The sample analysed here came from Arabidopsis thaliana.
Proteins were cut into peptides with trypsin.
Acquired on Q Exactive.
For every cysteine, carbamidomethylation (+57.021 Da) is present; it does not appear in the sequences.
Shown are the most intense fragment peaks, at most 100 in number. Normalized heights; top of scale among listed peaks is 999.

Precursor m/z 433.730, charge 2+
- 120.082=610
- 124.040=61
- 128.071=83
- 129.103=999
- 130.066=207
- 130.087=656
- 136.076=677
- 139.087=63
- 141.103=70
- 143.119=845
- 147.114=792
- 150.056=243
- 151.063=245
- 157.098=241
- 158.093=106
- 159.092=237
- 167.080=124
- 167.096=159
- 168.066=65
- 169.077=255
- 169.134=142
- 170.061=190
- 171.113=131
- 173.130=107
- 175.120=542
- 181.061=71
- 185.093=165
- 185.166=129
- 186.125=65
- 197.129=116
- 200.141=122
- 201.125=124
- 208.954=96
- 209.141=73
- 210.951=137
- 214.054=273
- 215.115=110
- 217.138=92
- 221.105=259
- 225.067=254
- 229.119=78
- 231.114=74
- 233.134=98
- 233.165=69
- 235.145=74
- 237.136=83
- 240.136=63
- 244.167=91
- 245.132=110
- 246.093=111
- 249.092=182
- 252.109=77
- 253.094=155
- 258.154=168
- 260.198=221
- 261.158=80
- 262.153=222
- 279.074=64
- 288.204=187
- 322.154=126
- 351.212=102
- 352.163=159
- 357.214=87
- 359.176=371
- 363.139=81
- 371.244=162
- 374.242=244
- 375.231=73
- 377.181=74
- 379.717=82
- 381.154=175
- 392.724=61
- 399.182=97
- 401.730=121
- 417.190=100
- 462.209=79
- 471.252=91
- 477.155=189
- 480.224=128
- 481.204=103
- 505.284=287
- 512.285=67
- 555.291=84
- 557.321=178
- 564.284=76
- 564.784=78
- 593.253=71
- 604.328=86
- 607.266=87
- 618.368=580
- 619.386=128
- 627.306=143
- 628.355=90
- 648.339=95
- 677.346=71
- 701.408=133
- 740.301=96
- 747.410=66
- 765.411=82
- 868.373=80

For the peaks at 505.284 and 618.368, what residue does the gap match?
The separation is 113.084, consistent with leucine or isoleucine (L/I) at residue mass 113.084.

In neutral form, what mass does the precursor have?
In daltons, 865.445, from (m/z − 1.00728) × 2.

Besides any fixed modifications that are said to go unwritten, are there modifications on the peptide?
Yes. To report: oxidation on M2.

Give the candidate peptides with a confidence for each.
TM[+15.9949]LMNLK
Match confidence: almost certain, 99%

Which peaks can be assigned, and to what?
129.103  y1-18
130.087  y1-17
147.114  y1
185.093  b2-64
249.092  b2
260.198  y2
357.214  y3-17
374.242  y3
401.730  prec-64^2+
505.284  y4
607.266  b5
618.368  y5
701.408  y6-64
765.411  y6

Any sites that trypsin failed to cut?
None present.

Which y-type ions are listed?
y1, y2, y3, y4, y5 and y6.

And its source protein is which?
Glycerol kinase (GLPK, Q9M8L4), residues 200 to 206; number of other genes with the same peptide: 2.

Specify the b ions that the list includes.
b2 and b5.